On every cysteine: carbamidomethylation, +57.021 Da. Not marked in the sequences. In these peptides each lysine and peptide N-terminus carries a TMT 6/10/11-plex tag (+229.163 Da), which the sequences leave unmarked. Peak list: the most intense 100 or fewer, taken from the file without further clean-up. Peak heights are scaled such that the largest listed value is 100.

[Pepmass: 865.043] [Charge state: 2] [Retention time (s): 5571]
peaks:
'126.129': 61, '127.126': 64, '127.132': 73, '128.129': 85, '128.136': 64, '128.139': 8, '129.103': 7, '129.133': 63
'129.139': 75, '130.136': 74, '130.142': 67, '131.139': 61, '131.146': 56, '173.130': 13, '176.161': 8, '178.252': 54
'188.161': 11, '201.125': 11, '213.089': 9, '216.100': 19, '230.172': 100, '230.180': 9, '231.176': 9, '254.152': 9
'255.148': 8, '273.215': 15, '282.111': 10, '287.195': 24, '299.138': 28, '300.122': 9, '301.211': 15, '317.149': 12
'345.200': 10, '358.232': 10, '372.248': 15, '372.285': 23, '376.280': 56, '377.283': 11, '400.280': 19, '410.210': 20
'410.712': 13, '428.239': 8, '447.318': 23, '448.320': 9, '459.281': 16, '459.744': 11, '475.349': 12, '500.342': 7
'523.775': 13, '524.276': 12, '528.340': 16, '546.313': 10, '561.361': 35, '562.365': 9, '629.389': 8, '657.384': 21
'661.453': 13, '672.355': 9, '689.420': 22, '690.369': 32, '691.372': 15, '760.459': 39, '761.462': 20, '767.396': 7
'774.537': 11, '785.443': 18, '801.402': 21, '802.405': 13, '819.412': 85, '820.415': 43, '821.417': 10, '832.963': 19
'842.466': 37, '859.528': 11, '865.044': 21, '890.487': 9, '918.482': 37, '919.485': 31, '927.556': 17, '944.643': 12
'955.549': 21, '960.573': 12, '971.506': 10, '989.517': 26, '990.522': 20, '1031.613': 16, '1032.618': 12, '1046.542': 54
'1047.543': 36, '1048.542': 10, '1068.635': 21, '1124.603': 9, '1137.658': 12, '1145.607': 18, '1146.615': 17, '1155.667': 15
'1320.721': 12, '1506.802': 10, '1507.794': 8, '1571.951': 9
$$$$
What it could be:
  GIQEQGIISVVK (prob. 99%)
Mods: only the fixed ones; Chemical formula: C72[13C]8H139N17[15N]2O22; Theoretical neutral mass: 1728.0551 Da; Matched intensity: 52%; Backbone bonds with an ion: 11 of 11; Protein: Glycoside hydrolase family 3 domain protein (Dhaf_1089, B8FZS5); Location: 227-238; Neutral mass: 1728.071 Da
Marked peaks: 126.13 reporter ion; 127.13 reporter ion; 127.13 reporter ion; 128.13 reporter ion; 128.14 reporter ion; 128.14 reporter ion; 129.13 reporter ion; 129.14 reporter ion; 130.14 reporter ion; 130.14 reporter ion; 131.14 reporter ion; 131.15 reporter ion; 230.17 intact tag; 231.18 intact tag M+1; 287.20 b(1); 372.29 a(2); 376.28 y(1); 377.28 y(1) M+1; 400.28 b(2); 475.35 y(2); 500.34 a(3); 528.34 b(3); 629.39 a(4); 657.38 b(4); 661.45 y(4); 774.54 y(5); 785.44 b(5); 842.47 b(6); 865.04 prec^2; 927.56 a(7); 944.64 y(7); 955.55 b(7); 1068.64 b(8); 1137.66 b(9)-18; 1155.67 b(9)

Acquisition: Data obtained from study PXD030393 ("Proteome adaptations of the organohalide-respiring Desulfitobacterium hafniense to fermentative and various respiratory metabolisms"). The biological material was derived from Desulfitobacterium hafniense DCB-2. Recorded for this sample: strain: DCB-2; material: cells; extract: OFF-Gel peptide fraction; fraction: 07. Proteolytic enzyme: trypsin. MS/MS on Orbitrap Fusion Lumos, fragmentation by HCD.